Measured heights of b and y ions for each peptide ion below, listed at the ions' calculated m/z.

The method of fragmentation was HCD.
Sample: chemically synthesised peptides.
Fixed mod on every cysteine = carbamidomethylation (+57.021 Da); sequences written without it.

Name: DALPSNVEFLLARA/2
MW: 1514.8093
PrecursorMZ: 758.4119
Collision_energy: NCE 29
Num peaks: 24
187.0713 21 b2
246.1561 3 y2
300.1554 9 b3
317.1932 7 y3
397.2082 1 b4
430.2773 8 y4
484.2402 1 b5
543.3613 6 y5
560.3115 1 y10^2
598.2831 1 b6
608.8379 100 y11^2
665.3799 11 y12^2
690.4297 11 y6
697.3515 2 b7
819.4723 21 y7
826.3941 1 b8
918.5407 6 y8
973.4625 1 b9
1032.5836 7 y9
1086.5466 1 b10
1119.6157 8 y10
1199.6306 1 b11
1216.6685 45 y11
1329.7526 1 y12

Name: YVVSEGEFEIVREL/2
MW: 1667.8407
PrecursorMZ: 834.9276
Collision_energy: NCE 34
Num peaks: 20
132.1019 1 y1
261.1445 1 y2
263.1390 100 b2
362.2074 8 b3
417.2456 20 y3
449.2395 3 b4
516.3140 18 y4
578.2820 1 b5
629.3981 17 y5
635.3035 1 b6
758.4407 14 y6
764.3461 1 b7
905.5091 28 y7
1034.5516 9 y8
1091.5731 52 y9
1220.6157 21 y10
1307.6478 68 y11
1406.7162 46 y12
1408.7107 1 b12
1505.7845 2 y13

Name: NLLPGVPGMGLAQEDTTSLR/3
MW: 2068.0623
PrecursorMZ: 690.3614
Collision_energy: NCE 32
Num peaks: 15
175.1190 40 y1
228.1343 98 b2
341.2183 100 b3
375.2350 13 y3
577.3304 12 y5
594.3610 13 b6
692.3574 15 y6
738.3616 92 y14^2
821.4000 27 y7
864.9329 30 y17^2
949.4585 16 y8
1020.4956 24 y9
1190.6012 20 y11
1378.6631 7 y13
1475.7158 26 y14

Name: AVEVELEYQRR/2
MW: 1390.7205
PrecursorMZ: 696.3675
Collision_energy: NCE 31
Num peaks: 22
171.1128 72 b2
175.1190 68 y1
300.1554 85 b3
331.2201 2 y2
399.2238 23 b4
432.7379 69 y6^2
459.2786 3 y3
497.2592 13 y7^2
528.2664 21 b5
546.7935 100 y8^2
611.3148 47 y9^2
622.3420 37 y4
641.3505 8 b6
660.8489 14 y10^2
751.3846 16 y5
770.3931 9 b7
864.4686 13 y6
933.4564 10 b8
993.5112 21 y7
1092.5796 8 y8
1217.6161 30 b10
1221.6222 11 y9

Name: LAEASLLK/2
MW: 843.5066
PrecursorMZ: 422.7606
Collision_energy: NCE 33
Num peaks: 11
147.1128 25 y1
185.1284 51 b2
260.1969 33 y2
314.1711 6 b3
373.2809 11 y3
460.3130 17 y4
472.2402 11 b5
531.3501 31 y5
585.3243 3 b6
660.3926 86 y6
731.4298 100 y7